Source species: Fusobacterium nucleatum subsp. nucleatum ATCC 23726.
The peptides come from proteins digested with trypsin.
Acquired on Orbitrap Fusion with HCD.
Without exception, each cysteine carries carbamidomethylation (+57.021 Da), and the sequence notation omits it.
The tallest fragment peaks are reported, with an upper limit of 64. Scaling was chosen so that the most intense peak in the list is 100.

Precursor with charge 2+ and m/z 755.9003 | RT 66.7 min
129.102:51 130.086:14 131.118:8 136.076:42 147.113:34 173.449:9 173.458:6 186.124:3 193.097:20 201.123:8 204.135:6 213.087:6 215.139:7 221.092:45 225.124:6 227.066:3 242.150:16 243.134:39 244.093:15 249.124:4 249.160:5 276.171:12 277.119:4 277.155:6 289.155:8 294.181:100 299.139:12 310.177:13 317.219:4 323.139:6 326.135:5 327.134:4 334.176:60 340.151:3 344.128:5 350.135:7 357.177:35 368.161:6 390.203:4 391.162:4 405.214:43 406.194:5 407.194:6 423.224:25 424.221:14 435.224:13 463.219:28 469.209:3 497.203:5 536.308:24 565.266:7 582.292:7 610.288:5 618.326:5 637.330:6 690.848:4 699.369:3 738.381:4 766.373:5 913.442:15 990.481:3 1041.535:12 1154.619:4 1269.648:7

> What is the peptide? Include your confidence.
IQDIKFENVNYK
Assignment confidence: confident, 99%
Lower-ranked matches: none close

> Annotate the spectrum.
129.102 y1-18, 130.086 y1-17, 136.076 Imm-Y, 147.113 y1, 225.124 b2-17, 242.150 b2, 310.177 y2, 340.151 b3-17, 357.177 b3, 391.162 internal FEN, 405.214 internal KFE, 407.194 y3-17, 424.221 y3, 637.330 y5, 690.848 y11-17^2, 766.373 y6, 913.442 y7, 1041.535 y8, 1154.619 y9, 1269.648 y10